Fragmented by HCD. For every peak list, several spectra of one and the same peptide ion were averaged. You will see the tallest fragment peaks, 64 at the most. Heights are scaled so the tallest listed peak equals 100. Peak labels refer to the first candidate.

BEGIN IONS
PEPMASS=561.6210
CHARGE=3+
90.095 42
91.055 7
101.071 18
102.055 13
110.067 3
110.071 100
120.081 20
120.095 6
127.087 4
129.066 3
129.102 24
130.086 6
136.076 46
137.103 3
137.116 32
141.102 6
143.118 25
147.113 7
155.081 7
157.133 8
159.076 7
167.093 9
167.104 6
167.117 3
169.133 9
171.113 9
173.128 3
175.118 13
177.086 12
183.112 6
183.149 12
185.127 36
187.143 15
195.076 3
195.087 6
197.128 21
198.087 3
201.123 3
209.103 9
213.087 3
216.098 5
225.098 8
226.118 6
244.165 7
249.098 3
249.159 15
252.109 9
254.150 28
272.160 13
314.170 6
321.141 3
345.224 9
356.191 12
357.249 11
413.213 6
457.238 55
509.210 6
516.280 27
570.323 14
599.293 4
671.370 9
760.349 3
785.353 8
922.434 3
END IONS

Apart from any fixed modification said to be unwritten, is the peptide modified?
Yes. Modification(s): a heavy SILAC label on R15.

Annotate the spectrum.
m/z 185.127: y1
m/z 356.191: y3
m/z 457.238: y4
m/z 570.323: y5
m/z 671.370: y6
m/z 599.293: b5
m/z 785.353: b7
m/z 167.117: y1-H2O
m/z 249.159: a2
m/z 254.150: internal-ITG-H2O
m/z 272.160: internal-ITG
m/z 102.055: Imm-E
m/z 110.071: Imm-H
m/z 136.076: Imm-Y

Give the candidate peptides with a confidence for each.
{"YLAHNGEINTITGNR[Label:13C(6)15N(4)]": 0.99}